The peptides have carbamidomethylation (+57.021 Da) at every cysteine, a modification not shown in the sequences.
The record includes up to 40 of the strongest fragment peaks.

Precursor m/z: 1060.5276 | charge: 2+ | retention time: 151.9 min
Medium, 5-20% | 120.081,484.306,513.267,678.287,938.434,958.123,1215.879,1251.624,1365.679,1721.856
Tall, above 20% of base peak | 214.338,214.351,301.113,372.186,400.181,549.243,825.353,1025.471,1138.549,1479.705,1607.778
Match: ADNVIQNNLLSIFEGGEMR
ID confidence: almost certain
Also possible: -
PTMs: none; Formula: C90H146N26O31S; Calculated monoisotopic mass: 2119.0368 Da; Precursor error: +1.8 ppm; Matched intensity: 75%; Cleavages seen: 12 of 18; Neutral mass: 2119.041 Da; Order not fixed by the main ion series: A1-N3, G15-R19
Peak identities: 1025.471 y9, 400.181 b4, 1138.549 y10, 372.186 a4, 1607.778 y14, 301.113 b3, 825.353 y7, 549.243 y5, 1479.705 y13, 120.081 imm. F, 513.267 b5, 1365.679 y12, 1251.624 y11, 678.287 y6, 938.434 y8

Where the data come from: Sample details: organism: microbial mat metagenome (Epsilon- and Gammaproteobacteria); material: filamentous microbial biofilm; setting: shallow-water marine gas vent, about 3 m depth; extract: total protein, Laemmli buffer and urea, in-gel trypsin digest; method: label-free nanoLC-MS/MS, C18, Q Exactive HF, data-dependent acquisition. Enzyme: trypsin.